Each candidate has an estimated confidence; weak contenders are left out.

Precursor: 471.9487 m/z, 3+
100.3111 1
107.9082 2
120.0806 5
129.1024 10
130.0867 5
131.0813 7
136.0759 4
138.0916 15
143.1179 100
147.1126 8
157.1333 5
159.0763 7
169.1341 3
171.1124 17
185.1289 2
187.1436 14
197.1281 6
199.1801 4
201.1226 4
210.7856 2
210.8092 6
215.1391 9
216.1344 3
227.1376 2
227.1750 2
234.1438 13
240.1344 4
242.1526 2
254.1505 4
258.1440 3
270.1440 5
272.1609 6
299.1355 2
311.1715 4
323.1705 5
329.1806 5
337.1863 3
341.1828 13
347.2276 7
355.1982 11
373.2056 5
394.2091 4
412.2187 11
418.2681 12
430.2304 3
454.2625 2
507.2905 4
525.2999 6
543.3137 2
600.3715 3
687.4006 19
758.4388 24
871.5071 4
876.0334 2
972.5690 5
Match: no peptide assigned

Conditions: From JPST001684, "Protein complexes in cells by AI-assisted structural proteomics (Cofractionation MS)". Sample origin: Bacillus subtilis subsp. subtilis str. 168. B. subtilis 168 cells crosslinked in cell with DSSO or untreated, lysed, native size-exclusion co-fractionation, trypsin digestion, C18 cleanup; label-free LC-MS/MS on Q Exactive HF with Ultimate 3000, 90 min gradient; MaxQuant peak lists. Conditions of this sample: strain: 168. Digestion was done with trypsin.